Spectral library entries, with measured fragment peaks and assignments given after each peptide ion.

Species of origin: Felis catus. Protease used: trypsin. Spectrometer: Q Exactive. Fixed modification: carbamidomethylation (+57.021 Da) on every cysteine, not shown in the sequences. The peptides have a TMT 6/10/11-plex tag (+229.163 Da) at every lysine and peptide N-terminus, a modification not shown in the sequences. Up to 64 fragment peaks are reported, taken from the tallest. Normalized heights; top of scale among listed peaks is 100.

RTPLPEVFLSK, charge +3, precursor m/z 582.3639
103.055	6	?
110.072	33	?
120.081	100	imm. F
136.076	25	?
165.102	6	?
166.086	5	?
169.134	6	?
175.119	9	?
183.113	15	?
184.097	30	?
188.161	5	?
199.108	9	?
208.097	6	?
209.128	6	?
211.108	18	?
227.102	11	?
229.119	22	?
230.171	62	whole tag
247.129	5	?
248.182	8	?
270.677	6	?
297.108	5	?
301.243	11	?
329.239	24	?
335.235	17	?
344.252	4	?
349.232	5	b(4)++
376.190	9	int(EVF)
376.236	3	?
376.276	45	y(1)
397.758	7	b(5)++
402.256	5	?
444.266	71	?
448.286	19	?
453.208	6	?
462.280	35	b(6)++
463.309	34	y(2)
470.292	3	b(2)-NH3
473.327	7	?
475.346	7	?
497.815	7	?
511.814	11	b(7)++
541.319	26	?
554.348	6	?
571.349	5	?
576.394	21	y(3)
585.345	7	b(8)++
612.393	14	?
637.383	7	?
640.387	29	?
671.388	6	?
680.424	6	b(4)-NH3
689.401	8	?
723.461	16	y(4)
726.432	7	?
754.430	40	?
793.966	7	?
802.477	5	?
822.528	4	y(5)
873.501	6	?
901.508	14	?
918.529	15	?
923.547	12	b(6)
1022.611	5	b(7)
How sure: 0.99